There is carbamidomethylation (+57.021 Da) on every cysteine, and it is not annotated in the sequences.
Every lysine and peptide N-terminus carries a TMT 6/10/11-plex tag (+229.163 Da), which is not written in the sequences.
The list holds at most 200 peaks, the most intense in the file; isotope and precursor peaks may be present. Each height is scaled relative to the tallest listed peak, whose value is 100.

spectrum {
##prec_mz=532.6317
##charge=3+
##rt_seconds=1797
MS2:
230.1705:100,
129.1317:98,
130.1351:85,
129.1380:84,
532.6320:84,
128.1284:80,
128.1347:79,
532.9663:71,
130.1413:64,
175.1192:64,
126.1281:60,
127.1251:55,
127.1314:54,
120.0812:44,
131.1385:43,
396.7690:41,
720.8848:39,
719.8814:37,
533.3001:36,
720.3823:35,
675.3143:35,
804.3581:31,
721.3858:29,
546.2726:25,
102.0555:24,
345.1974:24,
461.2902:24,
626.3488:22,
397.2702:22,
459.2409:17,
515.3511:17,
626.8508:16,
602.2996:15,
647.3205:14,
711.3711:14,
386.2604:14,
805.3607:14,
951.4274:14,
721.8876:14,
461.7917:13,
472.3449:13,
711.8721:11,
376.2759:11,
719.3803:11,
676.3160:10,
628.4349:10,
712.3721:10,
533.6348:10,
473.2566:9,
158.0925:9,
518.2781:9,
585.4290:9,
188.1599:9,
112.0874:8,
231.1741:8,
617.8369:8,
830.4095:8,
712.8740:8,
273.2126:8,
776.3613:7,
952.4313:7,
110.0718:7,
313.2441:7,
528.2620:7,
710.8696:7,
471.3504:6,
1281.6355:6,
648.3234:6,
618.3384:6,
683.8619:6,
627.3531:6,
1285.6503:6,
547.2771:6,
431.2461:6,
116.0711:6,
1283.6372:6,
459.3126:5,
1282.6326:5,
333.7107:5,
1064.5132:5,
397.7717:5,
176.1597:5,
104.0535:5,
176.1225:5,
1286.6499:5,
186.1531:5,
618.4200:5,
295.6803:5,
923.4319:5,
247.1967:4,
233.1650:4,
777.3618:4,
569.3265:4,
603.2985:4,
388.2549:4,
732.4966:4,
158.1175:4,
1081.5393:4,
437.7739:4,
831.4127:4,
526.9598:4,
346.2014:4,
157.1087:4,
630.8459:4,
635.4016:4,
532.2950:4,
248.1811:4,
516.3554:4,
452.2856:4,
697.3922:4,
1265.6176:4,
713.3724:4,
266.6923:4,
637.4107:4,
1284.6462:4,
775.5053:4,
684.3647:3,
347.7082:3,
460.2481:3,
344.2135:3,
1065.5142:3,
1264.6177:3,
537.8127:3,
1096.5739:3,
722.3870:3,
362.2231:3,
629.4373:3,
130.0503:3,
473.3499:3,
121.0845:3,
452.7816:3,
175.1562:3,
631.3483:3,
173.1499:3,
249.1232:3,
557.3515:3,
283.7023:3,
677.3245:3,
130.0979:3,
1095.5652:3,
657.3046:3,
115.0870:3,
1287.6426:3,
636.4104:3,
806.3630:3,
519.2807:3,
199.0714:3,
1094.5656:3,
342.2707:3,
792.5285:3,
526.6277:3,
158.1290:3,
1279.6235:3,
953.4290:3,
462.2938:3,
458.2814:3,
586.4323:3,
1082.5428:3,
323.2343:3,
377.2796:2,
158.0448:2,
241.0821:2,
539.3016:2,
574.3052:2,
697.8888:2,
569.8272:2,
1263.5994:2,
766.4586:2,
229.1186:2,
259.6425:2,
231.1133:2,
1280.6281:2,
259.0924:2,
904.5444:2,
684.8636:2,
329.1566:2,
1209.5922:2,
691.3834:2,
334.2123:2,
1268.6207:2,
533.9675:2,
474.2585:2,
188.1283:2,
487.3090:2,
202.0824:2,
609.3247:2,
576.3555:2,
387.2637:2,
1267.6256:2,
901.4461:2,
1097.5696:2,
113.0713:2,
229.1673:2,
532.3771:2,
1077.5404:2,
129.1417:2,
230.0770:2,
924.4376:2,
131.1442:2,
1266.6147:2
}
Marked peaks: y1 = 175.1192, y2(2+) = 266.6923, y3(2+) = 323.2343, y4 = 792.5285, y4(2+) = 396.7690, y5(2+) = 461.2902, y7(2+) = 569.3265, y8(2+) = 626.3488, b1 = 345.1974, b2 = 459.2409, b3 = 546.2726, b4 = 675.3143, b5 = 804.3581, b6 = 951.4274, b7 = 1064.5132, y1-H2O = 157.1087, y1-NH3 = 158.0925, y2-NH3 = 515.3511, y3-NH3 = 628.4349, y4-NH3 = 775.5053, y4-NH3(2+) = 388.2549, y5-NH3 = 904.5444, y5-H2O(2+) = 452.2856, y5-NH3(2+) = 452.7816, y8-NH3(2+) = 617.8369, b3-H2O = 528.2620, b4-H2O = 657.3046, a2 = 431.2461, a3 = 518.2781, a4 = 647.3205, a5 = 776.3613, a6 = 923.4319, p-H2O(3+) = 526.6277, p-NH3(3+) = 526.9598, p(3+) = 532.6320, internal-NS = 202.0824, internal-EE-H2O = 241.0821, internal-EE = 259.0924, internal-LK = 471.3504, internal-FLK = 618.4200, Imm-E = 102.0555, Imm-R-NH3 = 112.0874, Imm-F = 120.0812, tag ion = 230.1705, reporter ion = 126.1281, reporter ion = 127.1251, reporter ion = 127.1314, reporter ion = 128.1284, reporter ion = 128.1347, reporter ion = 129.1317, reporter ion = 129.1380, reporter ion = 129.1417, reporter ion = 130.1351, reporter ion = 130.1413, reporter ion = 131.1385, reporter ion = 131.1442, Imm-F 13C = 121.0845, y1 13C = 176.1225, tag ion 13C = 231.1741, b1 13C = 346.2014, y4(2+) 13C = 397.2702, y4(2+) 13C2 = 397.7717, b2 13C = 460.2481, y5(2+) 13C = 461.7917, y5(2+) 13C2 = 462.2938, y2-NH3 13C = 516.3554, a3 13C = 519.2807, p(3+) 13C = 532.9663, p(3+) 13C2 = 533.3001, p(3+) 13C3 = 533.6348, b3 13C = 547.2771, y7(2+) 13C = 569.8272, y8-NH3(2+) 13C = 618.3384, y8(2+) 13C = 626.8508, y8(2+) 13C2 = 627.3531, y3-NH3 13C = 629.4373, a4 13C = 648.3234, b4 13C = 676.3160, b4 13C2 = 677.3245, a5 13C = 777.3618, b5 13C = 805.3607, b5 13C2 = 806.3630, a6 13C = 924.4376, b6 13C = 952.4313, b6 13C2 = 953.4290, b7 13C = 1065.5142
Match: DNSEEFLKR (prob. 99%)
Formula: C64[13C]8H116N16[15N]2O22
Monoisotopic mass: 1594.8721 Da
Mass error: +0.8 ppm
Matched intensity: 73%
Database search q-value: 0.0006
Precursor neutral mass: 1594.873 Da
Residues whose order the peaks leave open: none

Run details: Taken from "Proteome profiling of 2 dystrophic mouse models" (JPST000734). Species sampled: Mus musculus. Proteolytic enzyme: trypsin. Run on Q Exactive, fragmented with HCD.